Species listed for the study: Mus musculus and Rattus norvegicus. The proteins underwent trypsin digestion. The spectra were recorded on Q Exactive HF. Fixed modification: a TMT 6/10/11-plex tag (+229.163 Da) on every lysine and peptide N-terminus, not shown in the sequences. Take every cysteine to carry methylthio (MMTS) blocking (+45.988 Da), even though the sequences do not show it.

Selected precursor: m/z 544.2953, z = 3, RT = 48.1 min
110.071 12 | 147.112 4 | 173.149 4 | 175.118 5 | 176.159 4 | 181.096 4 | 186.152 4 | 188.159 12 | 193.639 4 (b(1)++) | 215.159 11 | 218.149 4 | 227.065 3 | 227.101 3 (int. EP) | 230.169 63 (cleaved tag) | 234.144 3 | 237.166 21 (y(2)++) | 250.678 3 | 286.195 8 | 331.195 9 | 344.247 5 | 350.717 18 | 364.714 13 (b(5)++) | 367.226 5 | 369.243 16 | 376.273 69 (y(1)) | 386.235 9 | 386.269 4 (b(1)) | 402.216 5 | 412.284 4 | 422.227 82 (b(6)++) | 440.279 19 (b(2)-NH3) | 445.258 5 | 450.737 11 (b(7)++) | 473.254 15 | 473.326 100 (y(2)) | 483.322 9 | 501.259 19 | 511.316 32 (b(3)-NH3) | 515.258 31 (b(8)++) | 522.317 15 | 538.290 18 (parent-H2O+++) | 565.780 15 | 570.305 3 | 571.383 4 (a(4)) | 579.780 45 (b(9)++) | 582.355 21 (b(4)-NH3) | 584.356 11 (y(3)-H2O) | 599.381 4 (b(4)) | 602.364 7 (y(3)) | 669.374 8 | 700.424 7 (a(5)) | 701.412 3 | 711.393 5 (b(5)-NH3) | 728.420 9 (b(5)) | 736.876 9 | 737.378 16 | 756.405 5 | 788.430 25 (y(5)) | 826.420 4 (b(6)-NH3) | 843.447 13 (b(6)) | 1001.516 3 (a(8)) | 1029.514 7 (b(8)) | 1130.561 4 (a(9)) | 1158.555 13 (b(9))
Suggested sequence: RAAAEDGEEPK (99%)
PTMs: only the fixed ones | Chemical formula: C63[13C]8H117N17[15N]2O24 | Error: -5.3 ppm | Matched intensity: 70% | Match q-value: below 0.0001 | Source protein: DNA repair nuclease/redox regulator APEX1 (Apex1, P43138) | Residues whose order the peaks leave open: none